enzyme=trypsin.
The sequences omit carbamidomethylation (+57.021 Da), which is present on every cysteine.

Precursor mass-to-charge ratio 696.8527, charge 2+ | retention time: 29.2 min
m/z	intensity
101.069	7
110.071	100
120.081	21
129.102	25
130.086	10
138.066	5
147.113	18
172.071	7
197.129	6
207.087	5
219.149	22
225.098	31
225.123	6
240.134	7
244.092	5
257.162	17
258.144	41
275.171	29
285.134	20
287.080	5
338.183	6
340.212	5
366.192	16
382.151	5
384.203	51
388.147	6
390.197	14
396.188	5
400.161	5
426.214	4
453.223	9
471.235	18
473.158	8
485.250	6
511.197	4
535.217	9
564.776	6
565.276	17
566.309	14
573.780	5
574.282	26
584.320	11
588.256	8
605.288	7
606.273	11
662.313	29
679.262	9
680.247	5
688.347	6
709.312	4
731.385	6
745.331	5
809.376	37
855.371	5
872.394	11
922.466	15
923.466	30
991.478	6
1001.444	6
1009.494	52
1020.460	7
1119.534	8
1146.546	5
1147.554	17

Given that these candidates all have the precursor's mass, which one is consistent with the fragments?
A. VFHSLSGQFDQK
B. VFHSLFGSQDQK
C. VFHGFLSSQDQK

Answer: B

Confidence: 99%
Fragment annotation: {"y_1": 147.113, "y_2": 275.171, "y_3": 390.197, "y_5": 605.288, "y_6": 662.313, "y_7": 809.376, "y_8": 922.466, "y_9": 1009.494, "y_10": 1146.546, "y_10²⁺": 573.780, "b_3": 384.203, "b_4": 471.235, "b_5": 584.320, "b_6": 731.385, "y_1-H2O": 129.102, "y_1-NH3": 130.086, "y_2-H2O": 257.162, "y_2-NH3": 258.144, "y_5-NH3": 588.256, "y_7-H2O²⁺": 396.188, "y_9-H2O": 991.478, "y_10-H2O²⁺": 564.776, "b_4-H2O": 453.223, "b_5-H2O": 566.309, "a_2": 219.149, "internal HS-H2O": 207.087, "internal HS": 225.098, "internal QD": 244.092, "internal FH": 285.134, "internal HSL": 338.183, "internal GSQD": 388.147, "internal FHSL": 485.250, "H immonium": 110.071, "F immonium": 120.081}